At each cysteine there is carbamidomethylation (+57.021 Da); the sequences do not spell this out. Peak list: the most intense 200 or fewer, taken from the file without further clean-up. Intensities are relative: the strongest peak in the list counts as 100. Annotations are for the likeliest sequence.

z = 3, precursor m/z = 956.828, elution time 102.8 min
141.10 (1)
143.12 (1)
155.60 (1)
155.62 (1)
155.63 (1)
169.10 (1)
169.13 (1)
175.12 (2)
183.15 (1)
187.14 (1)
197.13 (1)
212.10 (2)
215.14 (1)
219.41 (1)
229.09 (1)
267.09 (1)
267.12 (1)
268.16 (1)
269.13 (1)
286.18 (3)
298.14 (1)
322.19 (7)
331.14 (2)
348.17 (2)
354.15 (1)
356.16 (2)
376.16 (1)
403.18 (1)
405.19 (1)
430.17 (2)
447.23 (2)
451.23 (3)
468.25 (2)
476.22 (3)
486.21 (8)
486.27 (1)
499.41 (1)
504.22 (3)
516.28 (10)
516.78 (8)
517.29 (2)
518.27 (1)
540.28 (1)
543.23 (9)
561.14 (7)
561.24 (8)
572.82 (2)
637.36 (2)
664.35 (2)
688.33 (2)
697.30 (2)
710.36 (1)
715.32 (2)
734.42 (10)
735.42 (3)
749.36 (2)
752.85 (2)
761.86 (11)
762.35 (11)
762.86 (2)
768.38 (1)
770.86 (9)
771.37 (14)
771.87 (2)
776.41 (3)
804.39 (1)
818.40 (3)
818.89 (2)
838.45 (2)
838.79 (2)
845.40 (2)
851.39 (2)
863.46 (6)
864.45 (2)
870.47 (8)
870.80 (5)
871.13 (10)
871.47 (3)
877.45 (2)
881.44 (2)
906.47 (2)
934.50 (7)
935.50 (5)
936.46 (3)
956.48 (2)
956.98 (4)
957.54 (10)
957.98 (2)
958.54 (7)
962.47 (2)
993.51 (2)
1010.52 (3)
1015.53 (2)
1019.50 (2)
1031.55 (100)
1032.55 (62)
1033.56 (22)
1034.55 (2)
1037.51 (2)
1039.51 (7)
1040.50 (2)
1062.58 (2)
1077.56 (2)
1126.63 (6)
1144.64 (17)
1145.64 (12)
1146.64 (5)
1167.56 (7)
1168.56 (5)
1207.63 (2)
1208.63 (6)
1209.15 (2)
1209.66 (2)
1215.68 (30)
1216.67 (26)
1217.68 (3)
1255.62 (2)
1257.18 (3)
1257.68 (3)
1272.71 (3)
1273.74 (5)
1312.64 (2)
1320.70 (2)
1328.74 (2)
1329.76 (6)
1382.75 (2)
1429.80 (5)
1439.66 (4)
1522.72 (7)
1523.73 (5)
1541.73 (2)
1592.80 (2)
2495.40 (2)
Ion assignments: 175.12 -> y1 | 322.19 -> y2 | 451.23 -> y3 | 734.42 -> y6 | 863.46 -> y7 | 934.50 -> y8 | 1031.55 -> y9 | 516.28 -> y9++ | 1144.64 -> y10 | 572.82 -> y10++ | 1215.68 -> y11 | 1429.80 -> y13 | 1320.70 -> y27++ | 229.09 -> b4 | 376.16 -> b5 | 504.22 -> b7 | 561.24 -> b8 | 715.32 -> b10 | 1167.56 -> b15 | 1439.66 -> b18 | 1126.63 -> y10-H2O | 906.47 -> y17-H2O++ | 486.21 -> b7-H2O | 543.23 -> b8-H2O | 697.30 -> b10-H2O | 851.39 -> b12-H2O | 1522.72 -> b19-H2O | 348.17 -> a5 | 476.22 -> a7 | 141.10 -> int. PA-CO | 169.10 -> int. PA | 187.14 -> int. TI-CO | 197.13 -> int. TI-H2O | 212.10 -> int. GPG | 215.14 -> int. TI | 269.13 -> int. GPGG | 286.18 -> int. TIA | 298.14 -> int. PAQ(+0.98) | 468.25 -> int. PAQ(+0.98)GL | 540.28 -> int. PGGLQS | 516.78 -> y9++ isotope | 517.29 -> y9++ 2nd isotope | 735.42 -> y6 isotope | 864.45 -> y7 isotope | 935.50 -> y8 isotope | 1032.55 -> y9 isotope | 1033.56 -> y9 2nd isotope | 1145.64 -> y10 isotope | 1146.64 -> y10 2nd isotope | 1168.56 -> b15 isotope | 1216.67 -> y11 isotope | 1217.68 -> y11 2nd isotope | 1523.73 -> b19-H2O isotope
Peptide call: GGGGFGAGPGPGGLQSGQTIALPAQ(+0.98)GLIEFR 0.99
Modifications: deamidation on Q25 | Monoisotopic mass: 2867.4566 Da | From protein: Transcriptional regulator protein Pur-beta (PURB, Q96QR8) | Position in protein: 153-183 | Taxon: Homo sapiens

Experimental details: Origin (species): Homo sapiens. Recorded for this sample: strain: NB4; material: cells; medium: RPMI-1640; method: label-free nanoLC-MS/MS, Q Exactive, Top10 HCD. Proteins were cut into peptides with trypsin. Ions fragmented via HCD.